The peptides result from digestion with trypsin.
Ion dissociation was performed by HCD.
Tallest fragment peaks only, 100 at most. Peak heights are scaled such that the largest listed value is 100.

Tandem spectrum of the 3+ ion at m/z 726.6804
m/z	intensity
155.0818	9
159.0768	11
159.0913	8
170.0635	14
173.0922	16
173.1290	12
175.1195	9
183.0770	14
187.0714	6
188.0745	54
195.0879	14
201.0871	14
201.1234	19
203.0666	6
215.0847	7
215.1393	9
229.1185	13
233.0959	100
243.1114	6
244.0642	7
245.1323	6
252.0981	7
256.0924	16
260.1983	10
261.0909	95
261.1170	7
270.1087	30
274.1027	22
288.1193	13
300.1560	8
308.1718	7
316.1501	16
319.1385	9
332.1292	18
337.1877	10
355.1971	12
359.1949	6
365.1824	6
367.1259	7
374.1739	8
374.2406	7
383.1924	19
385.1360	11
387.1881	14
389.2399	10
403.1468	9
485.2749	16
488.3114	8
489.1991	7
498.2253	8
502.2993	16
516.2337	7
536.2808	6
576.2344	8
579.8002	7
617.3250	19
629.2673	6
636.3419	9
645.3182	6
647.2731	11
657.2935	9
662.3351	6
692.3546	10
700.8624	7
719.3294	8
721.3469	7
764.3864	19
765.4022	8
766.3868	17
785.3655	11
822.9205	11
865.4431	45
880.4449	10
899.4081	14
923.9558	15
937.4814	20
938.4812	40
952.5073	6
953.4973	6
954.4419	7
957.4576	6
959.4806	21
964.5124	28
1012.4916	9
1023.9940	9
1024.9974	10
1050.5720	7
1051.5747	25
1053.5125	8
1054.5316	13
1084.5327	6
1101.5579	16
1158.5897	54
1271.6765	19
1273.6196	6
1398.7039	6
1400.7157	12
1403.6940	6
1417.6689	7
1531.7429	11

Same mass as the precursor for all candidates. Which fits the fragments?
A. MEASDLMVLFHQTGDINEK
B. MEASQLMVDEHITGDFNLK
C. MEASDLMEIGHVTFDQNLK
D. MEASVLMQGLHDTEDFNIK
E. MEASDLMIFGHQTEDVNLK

Answer: C
Ion types: b and y; matched: 12 for A, 9 for B, 25 for C, 10 for D and 15 for E.

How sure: 99%
Explained peaks: {"int AS": 159.0768, "int EA-28": 173.0922, "int VT-28": 173.1290, "int EA-18": 183.0770, "int GH": 195.0879, "int EA": 201.0871, "int VT": 201.1234, "int SD": 203.0666, "int DL": 229.1185, "a2": 233.0959, "int QN": 243.1114, "int LM": 245.1323, "int ASD-18": 256.0924, "y2": 260.1983, "b2": 261.0909, "int EAS-18": 270.1087, "int ASD": 274.1027, "int EAS": 288.1193, "int EIG": 300.1560, "int IGH": 308.1718, "int SDL": 316.1501, "b3": 332.1292, "int LME": 374.1739, "y3": 374.2406, "int ASDL": 387.1881, "int EASD": 403.1468, "y4-17": 485.2749, "int DLME": 489.1991, "y4": 502.2993, "y10^2": 579.8002, "y5": 617.3250, "b6-18": 629.2673, "y11^2": 636.3419, "b6": 647.2731, "b12^2": 657.2935, "y12-17^2": 692.3546, "y12^2": 700.8624, "y6": 764.3864, "y13^2": 766.3868, "y14^2": 822.9205, "y7": 865.4431, "y15^2": 880.4449, "y16^2": 923.9558, "y17^2": 959.4806, "y8": 964.5124, "y18^2": 1023.9940, "y9-17": 1084.5327, "y9": 1101.5579, "y10": 1158.5897, "y11": 1271.6765, "y12": 1400.7157, "y13": 1531.7429}